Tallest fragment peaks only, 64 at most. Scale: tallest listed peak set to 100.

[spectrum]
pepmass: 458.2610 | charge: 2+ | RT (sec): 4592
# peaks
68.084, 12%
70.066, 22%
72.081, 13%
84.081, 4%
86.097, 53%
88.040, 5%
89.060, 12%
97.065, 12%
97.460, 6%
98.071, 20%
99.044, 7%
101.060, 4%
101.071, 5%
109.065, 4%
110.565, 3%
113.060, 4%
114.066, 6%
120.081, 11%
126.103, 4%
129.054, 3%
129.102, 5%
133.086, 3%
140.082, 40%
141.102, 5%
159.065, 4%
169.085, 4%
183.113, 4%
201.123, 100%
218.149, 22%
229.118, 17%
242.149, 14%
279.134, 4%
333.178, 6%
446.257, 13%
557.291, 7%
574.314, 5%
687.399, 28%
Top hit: DILQLDAK
Match probability: 0.99
Precursor mass error: +0.2 ppm
Intensity explained: 58%
Cleavages seen: 5 of 7
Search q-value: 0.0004
Species: Chlamydomonas reinhardtii
Peak labels: 201.123 -> a2, 86.097 -> imm(L/I), 687.399 -> y6, 218.149 -> y2, 229.118 -> b2, 242.149 -> LQ internal, 446.257 -> y4, 557.291 -> y5-NH3, 333.178 -> y3, 88.040 -> a1, 101.071 -> imm(Q), 574.314 -> y5, 129.102 -> y1-H2O, 84.081 -> imm(K-NH3)

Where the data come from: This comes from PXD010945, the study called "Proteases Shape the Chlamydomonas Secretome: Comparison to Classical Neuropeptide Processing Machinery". The sample analysed here came from Chlamydomonas reinhardtii. Sample conditions: material: soluble secretome of mating gametes; extract: SDS-PAGE gel slice, tryptic digest. Protease used: trypsin. The experiment used Orbitrap Fusion as its mass spectrometer.